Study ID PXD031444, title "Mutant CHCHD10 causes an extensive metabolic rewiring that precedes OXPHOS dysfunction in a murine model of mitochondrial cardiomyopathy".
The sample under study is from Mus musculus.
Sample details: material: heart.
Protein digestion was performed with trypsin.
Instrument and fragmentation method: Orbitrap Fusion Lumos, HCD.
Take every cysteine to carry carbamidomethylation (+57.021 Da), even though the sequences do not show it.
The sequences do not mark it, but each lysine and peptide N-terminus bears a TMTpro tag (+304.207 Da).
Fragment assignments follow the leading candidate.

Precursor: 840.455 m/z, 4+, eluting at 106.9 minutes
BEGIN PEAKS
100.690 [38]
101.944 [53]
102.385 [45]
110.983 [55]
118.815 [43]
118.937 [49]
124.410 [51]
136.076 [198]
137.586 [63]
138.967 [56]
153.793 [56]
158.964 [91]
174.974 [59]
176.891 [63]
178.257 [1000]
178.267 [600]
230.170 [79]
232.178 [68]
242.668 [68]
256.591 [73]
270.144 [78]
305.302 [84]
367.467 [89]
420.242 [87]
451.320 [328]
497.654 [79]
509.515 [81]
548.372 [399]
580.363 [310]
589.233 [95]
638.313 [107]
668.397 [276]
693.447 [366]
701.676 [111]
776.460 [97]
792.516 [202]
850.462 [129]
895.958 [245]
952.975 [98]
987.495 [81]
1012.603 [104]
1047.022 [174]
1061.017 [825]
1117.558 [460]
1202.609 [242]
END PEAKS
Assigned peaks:
1061.017,b17++
1117.558,b18++
693.447,y3+
451.320,y1+
580.363,y2+
895.958,b13++
1202.609,b20++
792.516,y4+
136.076,Y immonium
850.462,b5+
638.313,b3+
1012.603,y6+
952.975,b15++
420.242,b1+
987.495,b16-H2O++
Rank 1: DSMIVVWERPASDGGSEILGYVLEK (99%)
PTMs: only the fixed ones
Theoretical neutral mass: 3357.7776 Da
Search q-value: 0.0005
Taxon: Mus musculus
Order not shown by the fragments: S2-M3, I4-V5, V6-D13, S16-E17